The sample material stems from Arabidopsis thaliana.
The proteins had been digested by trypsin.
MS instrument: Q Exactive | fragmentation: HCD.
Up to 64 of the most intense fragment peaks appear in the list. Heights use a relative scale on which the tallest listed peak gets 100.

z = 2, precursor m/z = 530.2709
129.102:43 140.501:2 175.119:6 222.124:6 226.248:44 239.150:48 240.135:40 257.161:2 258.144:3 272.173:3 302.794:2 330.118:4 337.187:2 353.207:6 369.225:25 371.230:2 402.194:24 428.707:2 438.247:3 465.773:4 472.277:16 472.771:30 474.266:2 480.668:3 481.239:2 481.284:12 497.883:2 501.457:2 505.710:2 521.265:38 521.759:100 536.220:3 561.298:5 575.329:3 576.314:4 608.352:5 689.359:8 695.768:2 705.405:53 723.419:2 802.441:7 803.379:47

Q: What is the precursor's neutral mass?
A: 1058.527 Da, which is the difference m/z − 1.00728 multiplied by 2.

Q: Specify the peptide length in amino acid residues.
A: The peptide has 9 residues.

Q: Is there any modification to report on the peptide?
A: Yes, the following: phosphorylation on S6.

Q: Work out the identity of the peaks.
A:
175.119: y(1)
272.173: y(2)
369.225: y(3)
536.220: y(4)
803.379: y(7)
402.194: y(7)^2
257.161: b(2)
438.247: y(4)-H3PO4
608.352: y(6)-H3PO4
705.405: y(7)-H3PO4
353.207: y(7)-H3PO4^2
239.150: b(2)-H2O
240.135: b(2)-NH3
337.187: b(3)-NH3
481.284: precursor-H3PO4^2
521.265: precursor-H2O^2
521.759: precursor-NH3^2

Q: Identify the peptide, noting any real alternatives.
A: QKPGLS(ph)PPR, 99%

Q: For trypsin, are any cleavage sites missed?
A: Zero missed sites.

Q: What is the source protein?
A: Uncharacterized zinc finger CCHC domain-containing protein At4g19190 (At4g19190, Q8VZ67), residues 267 to 275; the same sequence is also encoded elsewhere (other genes: 2).